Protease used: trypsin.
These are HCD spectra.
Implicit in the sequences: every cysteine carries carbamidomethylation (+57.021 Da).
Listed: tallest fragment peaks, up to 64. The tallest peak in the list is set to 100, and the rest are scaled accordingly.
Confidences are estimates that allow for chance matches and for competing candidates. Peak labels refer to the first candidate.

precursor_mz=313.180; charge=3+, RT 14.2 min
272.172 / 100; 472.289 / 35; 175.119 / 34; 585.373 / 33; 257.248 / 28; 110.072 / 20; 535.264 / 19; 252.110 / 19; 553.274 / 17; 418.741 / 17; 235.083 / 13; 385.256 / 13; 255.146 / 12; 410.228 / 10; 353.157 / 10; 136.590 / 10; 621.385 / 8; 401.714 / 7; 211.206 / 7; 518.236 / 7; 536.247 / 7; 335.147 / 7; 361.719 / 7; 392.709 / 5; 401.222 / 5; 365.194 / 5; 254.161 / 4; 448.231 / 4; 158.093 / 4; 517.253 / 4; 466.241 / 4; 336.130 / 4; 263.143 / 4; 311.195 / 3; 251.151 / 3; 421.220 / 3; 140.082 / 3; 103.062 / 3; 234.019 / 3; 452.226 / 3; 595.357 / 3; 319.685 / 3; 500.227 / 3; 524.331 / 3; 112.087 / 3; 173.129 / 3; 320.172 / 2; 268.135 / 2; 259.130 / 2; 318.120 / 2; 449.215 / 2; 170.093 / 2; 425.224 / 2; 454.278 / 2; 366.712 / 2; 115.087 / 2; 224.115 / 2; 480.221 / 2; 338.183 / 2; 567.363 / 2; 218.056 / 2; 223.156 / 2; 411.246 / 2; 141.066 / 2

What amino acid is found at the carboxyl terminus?
The residue is arginine (R).

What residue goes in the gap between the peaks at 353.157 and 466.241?
The distance between the peaks is 113.084, which fits the residue mass of leucine or isoleucine (L/I), 113.084.

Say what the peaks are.
175.12  y1 +R
272.17  y2 +P
136.59  y2^2
385.26  y3 +L
472.29  y4 +S
585.37  y5 +L
361.72  y6^2 +H
418.74  y7^2 +N
353.16  b3 +TNH
466.24  b4 +L
553.27  b5 +S
158.09  y1-NH3
254.16  y2-H2O
255.15  y2-NH3
454.28  y4-H2O
567.36  y5-H2O
410.23  y7-NH3^2
335.15  b3-H2O
336.13  b3-NH3
448.23  b4-H2O
449.22  b4-NH3
535.26  b5-H2O
536.25  b5-NH3
268.14  b5-H2O^2
223.16  internal-HL-CO
224.12  internal-NH-CO
251.15  internal-HL
252.11  internal-NH
320.17  internal-HLS-H2O
338.18  internal-HLS
365.19  internal-NHL
452.23  internal-NHLS
110.07  imm H
112.09  imm R-NH3

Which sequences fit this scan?
#1 TNHLSLPR | very strong

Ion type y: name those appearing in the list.
y1, y2, y3, y4, y5, y6 and y7.

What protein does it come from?
Histone-lysine N-methyltransferase 2B (KMT2B, Q9UMN6), residues 699 to 706.